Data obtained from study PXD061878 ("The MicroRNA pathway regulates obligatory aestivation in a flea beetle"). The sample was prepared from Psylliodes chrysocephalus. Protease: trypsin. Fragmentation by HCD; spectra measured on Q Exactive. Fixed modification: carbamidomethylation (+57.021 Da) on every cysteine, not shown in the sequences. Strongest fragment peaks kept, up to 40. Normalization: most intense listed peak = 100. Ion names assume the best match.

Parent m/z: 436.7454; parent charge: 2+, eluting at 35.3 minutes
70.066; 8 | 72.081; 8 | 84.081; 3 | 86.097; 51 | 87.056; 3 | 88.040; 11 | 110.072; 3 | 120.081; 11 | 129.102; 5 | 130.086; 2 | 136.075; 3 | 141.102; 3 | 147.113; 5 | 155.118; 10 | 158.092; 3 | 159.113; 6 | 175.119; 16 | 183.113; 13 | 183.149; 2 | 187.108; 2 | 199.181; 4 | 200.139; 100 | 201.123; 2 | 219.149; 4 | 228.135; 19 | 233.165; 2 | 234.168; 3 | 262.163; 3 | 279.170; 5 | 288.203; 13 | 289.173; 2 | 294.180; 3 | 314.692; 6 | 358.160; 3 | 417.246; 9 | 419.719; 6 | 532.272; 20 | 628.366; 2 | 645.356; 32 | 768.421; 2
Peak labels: immonium L/I = 86.097 | a1 = 87.056 | immonium D = 88.040 | y1-NH3 = 158.092 | y1 = 175.119 | a2 = 200.139 | b2 = 228.135 | y2 = 288.203 | int IDE = 358.160 | y3 = 417.246 | y4 = 532.272 | y5 = 645.356
Match: NIIDEIR, very strong
Calculated monoisotopic mass: 871.4763 Da
Error: -0.1 ppm
Bond coverage: 5 of 6
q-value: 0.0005
Source protein: Protein transport protein Sec24C (PSYICH_LOCUS13853, A0A9P0GGX3)
Position in protein: 1299-1305